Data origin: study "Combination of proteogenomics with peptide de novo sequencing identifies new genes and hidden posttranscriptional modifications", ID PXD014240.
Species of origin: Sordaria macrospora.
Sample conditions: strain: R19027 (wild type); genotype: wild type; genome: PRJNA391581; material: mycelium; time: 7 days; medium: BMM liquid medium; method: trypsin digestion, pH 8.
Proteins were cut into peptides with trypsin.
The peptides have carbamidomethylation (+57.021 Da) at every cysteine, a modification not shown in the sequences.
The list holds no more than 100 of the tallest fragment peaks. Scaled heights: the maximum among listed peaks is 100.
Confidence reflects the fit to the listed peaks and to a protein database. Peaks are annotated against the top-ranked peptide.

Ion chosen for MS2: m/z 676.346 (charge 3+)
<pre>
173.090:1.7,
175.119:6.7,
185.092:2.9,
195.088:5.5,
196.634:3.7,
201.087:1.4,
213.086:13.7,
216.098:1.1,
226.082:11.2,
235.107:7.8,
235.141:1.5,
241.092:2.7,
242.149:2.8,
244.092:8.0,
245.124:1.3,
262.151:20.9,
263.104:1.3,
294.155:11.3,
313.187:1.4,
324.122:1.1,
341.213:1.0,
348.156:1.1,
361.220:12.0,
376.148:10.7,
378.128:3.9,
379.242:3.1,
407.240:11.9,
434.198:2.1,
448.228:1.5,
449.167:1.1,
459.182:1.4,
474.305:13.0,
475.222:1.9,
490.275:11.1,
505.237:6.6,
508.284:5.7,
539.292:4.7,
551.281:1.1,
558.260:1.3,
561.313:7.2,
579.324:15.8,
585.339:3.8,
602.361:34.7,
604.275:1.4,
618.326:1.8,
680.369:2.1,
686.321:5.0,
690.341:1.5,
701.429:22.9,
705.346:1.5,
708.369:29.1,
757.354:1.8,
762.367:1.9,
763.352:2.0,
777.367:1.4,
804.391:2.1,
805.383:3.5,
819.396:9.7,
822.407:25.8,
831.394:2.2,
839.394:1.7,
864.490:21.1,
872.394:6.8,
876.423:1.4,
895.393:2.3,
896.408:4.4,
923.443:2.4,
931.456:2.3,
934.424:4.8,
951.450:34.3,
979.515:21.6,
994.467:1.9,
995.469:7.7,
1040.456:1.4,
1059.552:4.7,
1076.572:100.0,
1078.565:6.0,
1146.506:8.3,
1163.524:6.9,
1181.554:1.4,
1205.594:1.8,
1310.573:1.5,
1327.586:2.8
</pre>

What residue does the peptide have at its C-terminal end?
Arginine, written R.

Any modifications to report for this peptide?
No, none.

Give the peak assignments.
- 175.119: y1 +R
- 262.151: y2 +S
- 361.220: y3 +V
- 474.305: y4 +I
- 602.361: y5 +Q
- 701.429: y6 +V
- 864.490: y7 +Y
- 979.515: y8 +D
- 1076.572: y9 +P
- 195.088: b2 +HG
- 294.155: b3 +V
- 407.240: b4 +I
- 508.284: b5 +T
- 579.324: b6 +A
- 708.369: b7 +E
- 822.407: b8 +N
- 951.450: b9 +E
- 1163.524: b11 +PD
- 777.367: b14^2 +YVQ
- 245.124: y2-NH3
- 585.339: y5-NH3
- 1059.552: y9-NH3
- 490.275: b5-H2O
- 561.313: b6-H2O
- 804.391: b8-H2O
- 805.383: b8-NH3
- 934.424: b9-NH3
- 1146.506: b11-NH3
- 379.242: a4
- 680.369: a7
- 173.090: internal TA
- 185.092: internal PD-CO
- 201.087: internal AE
- 213.086: internal PD
- 216.098: internal EN-CO
- 226.082: internal EN-H2O
- 242.149: internal QI
- 244.092: internal EN
- 376.148: internal PDY

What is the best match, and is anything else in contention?
HGVITAENEPDYVQIVSR
Certainty: 0.99

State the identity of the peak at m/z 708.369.
Identity of m/z 708.369: b7 - the first 7 residues (HGVITAE), charge 1+.

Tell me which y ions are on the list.
y1, y2, y3, y4, y5, y6, y7, y8 and y9.

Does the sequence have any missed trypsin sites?
None present.

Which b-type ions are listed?
b2, b3, b4, b5, b6, b7, b8, b9, b11 and b14.